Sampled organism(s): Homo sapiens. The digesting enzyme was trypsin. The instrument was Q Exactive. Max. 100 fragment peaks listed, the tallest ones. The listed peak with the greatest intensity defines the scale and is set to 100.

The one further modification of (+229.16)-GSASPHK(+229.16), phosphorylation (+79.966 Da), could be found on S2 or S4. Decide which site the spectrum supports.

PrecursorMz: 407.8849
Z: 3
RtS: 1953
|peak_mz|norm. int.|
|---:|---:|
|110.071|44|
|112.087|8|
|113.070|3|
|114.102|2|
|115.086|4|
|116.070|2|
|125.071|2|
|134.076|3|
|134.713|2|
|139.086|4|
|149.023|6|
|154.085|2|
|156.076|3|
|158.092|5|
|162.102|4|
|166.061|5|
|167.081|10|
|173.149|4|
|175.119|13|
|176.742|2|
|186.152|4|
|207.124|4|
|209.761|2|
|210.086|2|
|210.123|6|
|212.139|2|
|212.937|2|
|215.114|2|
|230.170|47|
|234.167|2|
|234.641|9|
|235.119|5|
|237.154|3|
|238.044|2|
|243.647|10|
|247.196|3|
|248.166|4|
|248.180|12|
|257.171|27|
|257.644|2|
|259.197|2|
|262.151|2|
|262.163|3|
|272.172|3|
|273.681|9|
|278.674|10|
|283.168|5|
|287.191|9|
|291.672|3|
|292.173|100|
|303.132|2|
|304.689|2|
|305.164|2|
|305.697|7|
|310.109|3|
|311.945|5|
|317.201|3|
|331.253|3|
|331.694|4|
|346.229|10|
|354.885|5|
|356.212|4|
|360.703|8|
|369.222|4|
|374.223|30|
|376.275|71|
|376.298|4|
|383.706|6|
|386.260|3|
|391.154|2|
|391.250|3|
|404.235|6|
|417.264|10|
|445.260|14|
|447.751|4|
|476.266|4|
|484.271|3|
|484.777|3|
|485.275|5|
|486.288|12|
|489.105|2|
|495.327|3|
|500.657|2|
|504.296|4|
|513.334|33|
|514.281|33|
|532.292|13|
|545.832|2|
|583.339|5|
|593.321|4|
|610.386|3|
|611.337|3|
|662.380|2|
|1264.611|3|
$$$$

S4 is the modified position, so the peptide reads (+229.16)-GSAS(+79.97)PHK(+229.16). The ion evidence from b2 at 374.223 and b3 at 445.260 matches a modified S4 and not a modification on S2.

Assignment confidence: confident
Ion assignments: 110.071 Imm-H, 230.170 whole tag, 257.171 y2++, 259.197 a1, 287.191 b1, 305.697 y3++, 346.229 a2, 356.212 b2-H2O, 374.223 b2, 376.275 y1, 417.264 a3, 445.260 b3, 513.334 y2, 514.281 b4-H3PO4, 610.386 y3, 611.337 b5-H3PO4